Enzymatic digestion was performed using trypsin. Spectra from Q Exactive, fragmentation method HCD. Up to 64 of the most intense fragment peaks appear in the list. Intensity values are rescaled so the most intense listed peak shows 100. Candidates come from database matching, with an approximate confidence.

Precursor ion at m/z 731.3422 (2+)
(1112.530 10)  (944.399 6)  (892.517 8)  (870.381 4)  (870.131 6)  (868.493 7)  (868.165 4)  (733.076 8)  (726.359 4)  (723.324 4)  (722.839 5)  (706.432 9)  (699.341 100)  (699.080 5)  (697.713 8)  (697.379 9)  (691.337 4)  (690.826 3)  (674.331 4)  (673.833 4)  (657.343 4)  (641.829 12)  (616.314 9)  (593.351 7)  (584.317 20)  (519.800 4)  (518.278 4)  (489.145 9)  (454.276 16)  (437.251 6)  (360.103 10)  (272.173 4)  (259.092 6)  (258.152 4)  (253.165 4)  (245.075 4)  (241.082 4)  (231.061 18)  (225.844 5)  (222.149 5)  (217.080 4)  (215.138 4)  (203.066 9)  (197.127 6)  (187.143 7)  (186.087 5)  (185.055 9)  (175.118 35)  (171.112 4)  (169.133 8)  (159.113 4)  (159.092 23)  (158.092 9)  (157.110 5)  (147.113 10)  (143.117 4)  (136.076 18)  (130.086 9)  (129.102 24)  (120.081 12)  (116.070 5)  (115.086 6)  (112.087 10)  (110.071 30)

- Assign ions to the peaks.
    175.118 y1 +R
  518.278 y4 +PVM[+15.9949]
  616.314 y9++
  673.833 y10++ +D
  231.061 b2 +DD
  360.103 b3 +E
  489.145 b4 +E
  157.110 y1-H2O
  158.092 y1-NH3
  454.276 y4-CH4SO
  657.343 y5-NH3
  584.317 y9-CH4SO++
  641.829 y10-CH4SO++
  203.066 a2
  699.341 precursor-CH4SO++
  112.087 Imm-R-NH3
  159.092 Imm-W
  674.331 y10++ iso1

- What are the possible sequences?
  DDEEWLRPVM[+15.9949]R 98%

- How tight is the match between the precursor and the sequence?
  Referenced to the computed m/z of 731.3432, the error is -1.3 ppm.

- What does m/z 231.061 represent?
  Peak m/z 231.061 -> b2: the first 2 residues (DD), charge 1+.

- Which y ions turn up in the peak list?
  y1, y4, y9 and y10.

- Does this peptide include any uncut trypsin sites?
  No.